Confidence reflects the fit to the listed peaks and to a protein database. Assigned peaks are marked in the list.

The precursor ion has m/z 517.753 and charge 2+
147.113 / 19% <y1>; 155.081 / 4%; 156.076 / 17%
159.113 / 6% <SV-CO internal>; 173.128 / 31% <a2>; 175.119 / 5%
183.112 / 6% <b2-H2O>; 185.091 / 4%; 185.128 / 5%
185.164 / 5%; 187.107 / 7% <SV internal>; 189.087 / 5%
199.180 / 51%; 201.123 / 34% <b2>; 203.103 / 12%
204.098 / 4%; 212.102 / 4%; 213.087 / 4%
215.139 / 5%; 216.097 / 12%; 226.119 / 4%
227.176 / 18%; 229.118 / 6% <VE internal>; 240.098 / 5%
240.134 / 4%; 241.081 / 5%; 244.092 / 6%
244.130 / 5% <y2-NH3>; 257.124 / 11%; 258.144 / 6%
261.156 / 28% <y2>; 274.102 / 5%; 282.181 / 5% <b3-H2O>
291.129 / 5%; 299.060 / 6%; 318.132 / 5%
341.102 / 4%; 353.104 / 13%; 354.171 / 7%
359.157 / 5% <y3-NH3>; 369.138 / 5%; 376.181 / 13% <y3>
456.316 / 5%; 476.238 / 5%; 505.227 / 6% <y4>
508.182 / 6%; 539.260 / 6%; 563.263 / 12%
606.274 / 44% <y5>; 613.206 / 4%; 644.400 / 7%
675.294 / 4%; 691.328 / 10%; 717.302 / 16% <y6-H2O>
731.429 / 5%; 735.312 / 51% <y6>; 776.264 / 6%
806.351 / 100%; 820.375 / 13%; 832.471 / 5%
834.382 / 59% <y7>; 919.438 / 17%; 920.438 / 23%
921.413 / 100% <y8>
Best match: ISVETEDNK
Estimated probability: 0.99
Modifications: none
Elemental formula: C42H71N11O19
Monoisotopic mass: 1033.4928 Da
Share of listed intensity explained: 48%
Bonds covered: 8 of 8
Order taken from the database: none

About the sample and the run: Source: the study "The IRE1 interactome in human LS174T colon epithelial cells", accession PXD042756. The sample was taken from Homo sapiens. Sample conditions: strain: LS174T; material: colon epithelial cell line. Digestion was done with trypsin. Instrument | Q Exactive. The software merged each recognised isotope cluster into one peak at charge 1.